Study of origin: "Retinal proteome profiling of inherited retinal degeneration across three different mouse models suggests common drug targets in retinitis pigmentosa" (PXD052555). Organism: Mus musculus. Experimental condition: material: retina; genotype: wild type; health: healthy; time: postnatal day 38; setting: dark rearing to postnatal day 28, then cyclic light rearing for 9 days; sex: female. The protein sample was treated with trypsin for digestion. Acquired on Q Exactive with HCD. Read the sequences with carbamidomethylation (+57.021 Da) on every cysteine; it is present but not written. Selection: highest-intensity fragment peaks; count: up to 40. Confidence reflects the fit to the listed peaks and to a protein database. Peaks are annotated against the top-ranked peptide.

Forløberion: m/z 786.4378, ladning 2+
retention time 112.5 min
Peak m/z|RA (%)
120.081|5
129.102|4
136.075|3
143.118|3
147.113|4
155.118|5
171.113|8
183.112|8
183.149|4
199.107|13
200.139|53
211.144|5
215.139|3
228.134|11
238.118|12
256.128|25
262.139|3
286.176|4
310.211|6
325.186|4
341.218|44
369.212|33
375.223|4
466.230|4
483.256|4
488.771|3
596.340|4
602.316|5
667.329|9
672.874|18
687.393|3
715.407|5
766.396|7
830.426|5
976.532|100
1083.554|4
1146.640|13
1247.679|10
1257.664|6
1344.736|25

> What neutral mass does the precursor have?
By the relation M = (m/z − 1.00728) × 2, M is 1570.861 Da.

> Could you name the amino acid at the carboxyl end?
K = lysine.

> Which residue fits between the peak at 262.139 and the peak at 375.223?
Delta = 113.084; match: leucine or isoleucine (L/I) (residue mass 113.084).

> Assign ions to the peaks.
147.11	y1
262.14	y2
375.22	y3
667.33	y5
766.40	y6
976.53	y8
488.77	y8(2+)
1146.64	y10
1247.68	y11
1344.74	y12
672.87	y12(2+)
228.13	b2
325.19	b3
483.26	b5
596.34	b6
129.10	y1-H2O
466.23	b5-NH3
200.14	a2
143.12	internal GI-CO
171.11	internal GI
183.15	internal LP-CO
199.11	internal PT
211.14	internal LP
238.12	internal PTG-H2O
256.13	internal PTG
310.21	internal PIV
369.21	internal LPTG
602.32	internal PIVYE
136.08	imm Y

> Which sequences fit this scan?
1. NLPTGIPIVYELDK: 0.99

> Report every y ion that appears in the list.
y1, y2, y3, y5, y6, y8, y10, y11 and y12.

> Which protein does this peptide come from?
Phosphoglycerate mutase 1 (Pgam1, Q9DBJ1), residues 209 to 222.